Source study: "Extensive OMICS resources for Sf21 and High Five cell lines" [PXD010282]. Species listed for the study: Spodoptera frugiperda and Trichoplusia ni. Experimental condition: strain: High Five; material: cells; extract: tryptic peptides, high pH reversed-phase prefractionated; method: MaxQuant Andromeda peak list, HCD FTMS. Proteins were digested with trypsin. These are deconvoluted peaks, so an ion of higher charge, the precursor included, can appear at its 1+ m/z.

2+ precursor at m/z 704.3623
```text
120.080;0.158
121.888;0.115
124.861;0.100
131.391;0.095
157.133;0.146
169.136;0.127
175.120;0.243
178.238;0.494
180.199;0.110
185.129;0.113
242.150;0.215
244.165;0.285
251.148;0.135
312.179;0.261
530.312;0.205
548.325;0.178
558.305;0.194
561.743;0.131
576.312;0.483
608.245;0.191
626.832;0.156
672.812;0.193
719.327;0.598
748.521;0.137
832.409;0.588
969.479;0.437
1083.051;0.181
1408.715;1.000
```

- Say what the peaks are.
  175.120 = y1 +R; 312.179 = y2 +H; 719.327 = y5 +FME; 832.409 = y6 +L; 969.479 = y7 +H; 576.312 = b5; 558.305 = b5-H2O; 120.080 = imm F

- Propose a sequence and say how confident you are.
  (-17.03)-QLLTHLFMEHR
Match probability: 0.99
Alternative assignments: none

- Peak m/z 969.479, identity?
  The m/z 969.479 peak is y7, meaning the last 7 residues (HLFMEHR), charge 1+.

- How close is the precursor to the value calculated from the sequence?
  The theoretical m/z is 704.3637, which gives an error of -2.0 ppm.